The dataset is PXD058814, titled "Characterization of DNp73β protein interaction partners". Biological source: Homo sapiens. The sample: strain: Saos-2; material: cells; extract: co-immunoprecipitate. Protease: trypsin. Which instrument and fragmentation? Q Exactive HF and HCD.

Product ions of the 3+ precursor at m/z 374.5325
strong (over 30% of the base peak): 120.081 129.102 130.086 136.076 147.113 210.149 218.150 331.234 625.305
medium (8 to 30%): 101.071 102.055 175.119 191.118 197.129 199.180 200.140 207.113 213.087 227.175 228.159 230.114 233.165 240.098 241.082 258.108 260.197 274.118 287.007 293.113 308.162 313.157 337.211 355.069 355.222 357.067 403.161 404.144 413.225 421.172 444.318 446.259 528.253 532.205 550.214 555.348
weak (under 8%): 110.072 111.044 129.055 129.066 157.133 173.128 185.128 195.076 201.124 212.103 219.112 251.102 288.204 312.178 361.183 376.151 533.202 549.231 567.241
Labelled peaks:
ion	m/z
y1 +K	147.113
y2 +A	218.150
y3 +I	331.234
y4 +L	444.318
b2 +QE	258.108
b3 +Y	421.172
b4 +E	550.214
y1-H2O	129.102
y1-NH3	130.086
y2-H2O	200.140
y2-NH3	201.124
y5-NH3	555.348
b2-H2O	240.098
b2-NH3	241.082
b3-H2O	403.161
b3-NH3	404.144
b4-H2O	532.205
a1	101.071
a2	230.114
internal IA-CO	157.133
internal IA	185.128
internal LI-CO	199.180
internal LI	227.175
internal EY	293.113
imm(E)	102.055
imm(Y)	136.076
Best hit: QEYEQLIAK (0.99)
Theoretical neutral mass: 1120.5764 Da | Matched intensity: 57% | Backbone bonds with an ion: 7 of 8 | Source protein: Keratin, type I cytoskeletal 9 (KRT9, P35527) | Neutral mass: 1120.576 Da | Order not fixed by the main ion series: Q1-E2